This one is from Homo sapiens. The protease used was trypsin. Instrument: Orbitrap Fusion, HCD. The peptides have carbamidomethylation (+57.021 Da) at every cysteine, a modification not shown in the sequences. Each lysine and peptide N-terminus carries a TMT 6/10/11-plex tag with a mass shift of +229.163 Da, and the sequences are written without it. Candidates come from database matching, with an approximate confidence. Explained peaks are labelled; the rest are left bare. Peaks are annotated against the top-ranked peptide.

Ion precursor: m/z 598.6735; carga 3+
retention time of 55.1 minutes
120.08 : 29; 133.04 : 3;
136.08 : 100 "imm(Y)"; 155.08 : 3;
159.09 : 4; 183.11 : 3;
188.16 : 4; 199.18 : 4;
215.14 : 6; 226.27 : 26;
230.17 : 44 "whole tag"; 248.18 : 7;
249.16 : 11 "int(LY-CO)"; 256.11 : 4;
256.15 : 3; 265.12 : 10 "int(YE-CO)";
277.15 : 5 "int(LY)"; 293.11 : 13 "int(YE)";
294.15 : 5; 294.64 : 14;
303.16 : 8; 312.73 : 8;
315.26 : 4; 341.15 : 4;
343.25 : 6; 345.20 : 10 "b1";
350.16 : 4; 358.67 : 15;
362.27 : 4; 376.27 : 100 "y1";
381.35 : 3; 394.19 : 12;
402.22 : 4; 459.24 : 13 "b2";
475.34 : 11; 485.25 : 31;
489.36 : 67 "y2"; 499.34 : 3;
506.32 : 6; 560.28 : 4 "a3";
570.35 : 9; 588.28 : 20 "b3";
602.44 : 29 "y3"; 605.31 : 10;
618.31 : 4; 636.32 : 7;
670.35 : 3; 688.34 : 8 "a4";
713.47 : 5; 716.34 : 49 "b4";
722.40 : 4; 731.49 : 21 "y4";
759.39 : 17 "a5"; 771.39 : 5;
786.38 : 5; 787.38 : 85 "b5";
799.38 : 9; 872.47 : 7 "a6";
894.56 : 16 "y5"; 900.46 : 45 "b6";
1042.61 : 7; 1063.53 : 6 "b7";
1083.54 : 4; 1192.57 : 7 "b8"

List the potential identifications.
DNEQALYELLK
Match confidence: confident, 99%